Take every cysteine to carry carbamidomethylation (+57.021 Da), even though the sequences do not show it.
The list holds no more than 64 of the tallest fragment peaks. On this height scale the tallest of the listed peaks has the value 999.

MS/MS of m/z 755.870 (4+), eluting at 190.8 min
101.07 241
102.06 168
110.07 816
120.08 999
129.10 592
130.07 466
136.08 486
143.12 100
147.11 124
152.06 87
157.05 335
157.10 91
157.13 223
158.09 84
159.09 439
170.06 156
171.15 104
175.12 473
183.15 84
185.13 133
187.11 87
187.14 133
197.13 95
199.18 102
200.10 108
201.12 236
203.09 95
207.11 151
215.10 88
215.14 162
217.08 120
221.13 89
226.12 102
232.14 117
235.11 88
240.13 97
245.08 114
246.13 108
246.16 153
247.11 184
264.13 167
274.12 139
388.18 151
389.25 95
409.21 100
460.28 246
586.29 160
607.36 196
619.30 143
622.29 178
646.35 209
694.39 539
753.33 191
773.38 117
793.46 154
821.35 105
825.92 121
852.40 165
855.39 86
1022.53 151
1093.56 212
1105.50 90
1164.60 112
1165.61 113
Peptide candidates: {"QYLAQWLEKQ[+0.9840]DWEHAANDVSFATIR": 0.55, "QYLAQWLEKQDWEHAANDVSFATIR selected as M+1": 0.15, "QYLAQ[+0.9840]WLEKQDWEHAANDVSFATIR": 0.15}
Protein match: Signal transducer and activator of transcription 1-alpha/beta (STAT1, P42224); Residues: 32-56; Observed mass: 3019.451 Da
Explained peaks (top candidate): 101.07 = a1 | 102.06 = E immonium | 110.07 = H immonium | 120.08 = F immonium | 136.08 = Y immonium | 157.13 = int. LA-28 | 158.09 = y1-17 | 159.09 = W immonium | 175.12 = y1 | 185.13 = int. LA | 187.11 = int. VS | 187.14 = int. TI-28 | 197.13 = int. TI-18 | 200.10 = int. AQ | 207.11 = int. SF-28 | 215.10 = int. DV | 215.14 = int. TI | 217.08 = int. Q[+0.9840]D-28 | 235.11 = int. SF | 245.08 = int. Q[+0.9840]D | 264.13 = a2 | 274.12 = b2-18 | 388.18 = b3-17 | 389.25 = y3 | 460.28 = y4 | 586.29 = b5-18 | 607.36 = y5 | 694.39 = y6 | 793.46 = y7 | 1022.53 = y9 | 1093.56 = y10 | 1105.50 = b18-18^2 | 1164.60 = y11 | 1165.61 = y11+i

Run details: The sample was obtained from Homo sapiens. Sample details: material: peripheral blood mononuclear cells; treatment: inflammatory stimulation; extract: nuclear proteins; method: Q Exactive LC-MS/MS. Proteins were cut into peptides with trypsin. For these spectra the fragmentation method was HCD.